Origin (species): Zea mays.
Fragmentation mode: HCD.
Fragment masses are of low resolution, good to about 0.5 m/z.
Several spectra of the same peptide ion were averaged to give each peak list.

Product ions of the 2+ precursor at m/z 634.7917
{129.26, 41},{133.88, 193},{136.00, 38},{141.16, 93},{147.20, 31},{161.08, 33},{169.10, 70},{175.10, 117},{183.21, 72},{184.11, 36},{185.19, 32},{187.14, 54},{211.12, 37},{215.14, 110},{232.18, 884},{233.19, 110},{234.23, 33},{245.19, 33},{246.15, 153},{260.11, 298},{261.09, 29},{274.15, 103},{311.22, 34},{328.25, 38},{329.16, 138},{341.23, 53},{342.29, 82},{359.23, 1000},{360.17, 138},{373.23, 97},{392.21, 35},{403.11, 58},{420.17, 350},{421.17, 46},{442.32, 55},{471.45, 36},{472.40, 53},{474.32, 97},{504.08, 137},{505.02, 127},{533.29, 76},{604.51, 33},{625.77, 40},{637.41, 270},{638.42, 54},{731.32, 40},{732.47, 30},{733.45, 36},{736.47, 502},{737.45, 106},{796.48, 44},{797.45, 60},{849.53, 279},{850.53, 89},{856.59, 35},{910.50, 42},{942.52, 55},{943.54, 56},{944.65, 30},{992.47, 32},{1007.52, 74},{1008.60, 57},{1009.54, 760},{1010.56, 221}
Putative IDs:
1. C(cam)VC(cam)IVYDPSR (99%)
PTMs: carbamidomethylation on C1 and carbamidomethylation on C3 | Calculated monoisotopic mass: 1267.5689 Da | Share of listed intensity explained: 70%
Identified fragments: y1 at 175.10; a2 at 232.18; y2-NH3 at 245.19; b2 at 260.11; y3-H2O at 341.23; y3-NH3 at 342.29; y3 at 359.23; y3 isotope at 360.17; a3 at 392.21; b3 at 420.17; b3 isotope at 421.17; y4 at 474.32; b4 at 533.29; y5 at 637.41; y5 isotope at 638.42; y6 at 736.47; y6 isotope at 737.45; y7 at 849.53; y7 isotope at 850.53; b7 at 910.50; y8-NH3 at 992.47; b8 at 1007.52; b8 isotope at 1008.60; y8 at 1009.54; y8 isotope at 1010.56